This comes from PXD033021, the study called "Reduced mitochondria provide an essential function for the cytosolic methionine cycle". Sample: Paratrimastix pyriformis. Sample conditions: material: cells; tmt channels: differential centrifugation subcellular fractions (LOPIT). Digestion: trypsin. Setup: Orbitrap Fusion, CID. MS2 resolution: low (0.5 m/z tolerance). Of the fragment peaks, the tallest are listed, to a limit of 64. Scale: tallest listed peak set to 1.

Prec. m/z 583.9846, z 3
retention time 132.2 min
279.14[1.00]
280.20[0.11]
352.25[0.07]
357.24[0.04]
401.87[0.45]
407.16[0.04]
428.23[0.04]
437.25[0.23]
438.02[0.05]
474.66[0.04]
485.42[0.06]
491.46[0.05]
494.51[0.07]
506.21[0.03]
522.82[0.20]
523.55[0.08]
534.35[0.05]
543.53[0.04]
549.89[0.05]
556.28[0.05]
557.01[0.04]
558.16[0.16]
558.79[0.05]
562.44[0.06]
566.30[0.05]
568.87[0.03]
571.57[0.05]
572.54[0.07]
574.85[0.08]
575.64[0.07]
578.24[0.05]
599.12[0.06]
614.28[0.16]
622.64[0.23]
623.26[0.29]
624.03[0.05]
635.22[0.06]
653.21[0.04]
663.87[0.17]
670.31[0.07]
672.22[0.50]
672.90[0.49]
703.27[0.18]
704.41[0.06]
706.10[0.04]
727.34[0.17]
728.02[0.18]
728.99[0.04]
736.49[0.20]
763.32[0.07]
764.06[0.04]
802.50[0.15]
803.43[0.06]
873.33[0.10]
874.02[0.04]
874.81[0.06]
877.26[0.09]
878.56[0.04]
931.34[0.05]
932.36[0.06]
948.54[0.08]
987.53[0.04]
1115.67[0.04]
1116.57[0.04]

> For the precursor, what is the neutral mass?
1748.932 Da = 3 × (m/z − 1.00728).

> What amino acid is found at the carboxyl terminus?
The residue is tyrosine (Y).

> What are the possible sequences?
[TMT6plex]-VVQFVANGAEVQPY, 99%

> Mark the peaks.
279.14,y2
401.87,b5++
407.16,y3
428.23,b2
437.25,b6++
506.21,y4
522.82,b8++
556.28,b3
558.16,b9++
614.28,b10-H2O++ or b10-NH3++
623.26,b10++
635.22,y5
672.22,b11++
703.27,b4
704.41,b4 M+1
727.34,b12-H2O++
736.49,b12++
763.32,y7
802.50,b5
803.43,b5 M+1
873.33,b6
877.26,y8
948.54,y9
987.53,b7
1115.67,b9

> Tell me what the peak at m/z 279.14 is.
m/z: 279.14 | Ion: y2 | Description: the last 2 residues (PY), charge 1+

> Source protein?
AP-2 complex subunit alpha-1 (PAPYR_3269, A0ABQ8USV9), residues 453 to 466.